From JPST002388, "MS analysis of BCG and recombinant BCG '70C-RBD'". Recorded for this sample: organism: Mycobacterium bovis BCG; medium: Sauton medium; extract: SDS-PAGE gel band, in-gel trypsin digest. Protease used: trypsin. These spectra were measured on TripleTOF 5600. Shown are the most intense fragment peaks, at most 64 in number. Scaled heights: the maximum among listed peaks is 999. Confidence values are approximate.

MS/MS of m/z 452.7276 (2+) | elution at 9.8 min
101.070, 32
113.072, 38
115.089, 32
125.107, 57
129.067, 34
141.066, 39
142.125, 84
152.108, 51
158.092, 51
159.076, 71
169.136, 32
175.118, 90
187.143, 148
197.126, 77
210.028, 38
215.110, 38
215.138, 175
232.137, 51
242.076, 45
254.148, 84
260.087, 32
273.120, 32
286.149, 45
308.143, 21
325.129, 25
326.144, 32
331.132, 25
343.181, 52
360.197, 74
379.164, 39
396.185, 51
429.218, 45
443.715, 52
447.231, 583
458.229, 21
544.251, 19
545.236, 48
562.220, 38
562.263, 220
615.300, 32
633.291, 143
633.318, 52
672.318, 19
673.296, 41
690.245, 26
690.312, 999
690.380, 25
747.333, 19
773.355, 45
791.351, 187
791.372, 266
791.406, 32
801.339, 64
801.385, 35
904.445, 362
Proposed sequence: LTGADSGAGR (prob. 99%)
Modified residues: none
Molecular formula: C35H61N13O15
Mass error: -0.4 ppm
Matched intensity: 78%
Bond coverage: 8 of 9
Stretches of unproven order: G7-A8
Ion assignments: y1 = 175.118; y2 = 232.137; y4 = 360.197; y5 = 447.231; y6 = 562.263; y7 = 633.291; y8 = 690.312; y9 = 791.372; y9++ = 396.185; b2 = 215.138; b5 = 458.229; y1-NH3 = 158.092; y2-NH3 = 215.110; y3-NH3 = 286.149; y5-H2O = 429.218; y6-H2O = 544.251; y6-NH3 = 545.236; y6-NH3++ = 273.120; y7-H2O++ = 308.143; y8-NH3 = 673.296; y9-H2O = 773.355; b2-H2O = 197.126; b3-H2O = 254.148; a2 = 187.143; p-H2O++ = 443.715; p = 904.445; internal TG-H2O = 141.066; internal TG = 159.076; internal DSG-H2O = 242.076; internal DSG = 260.087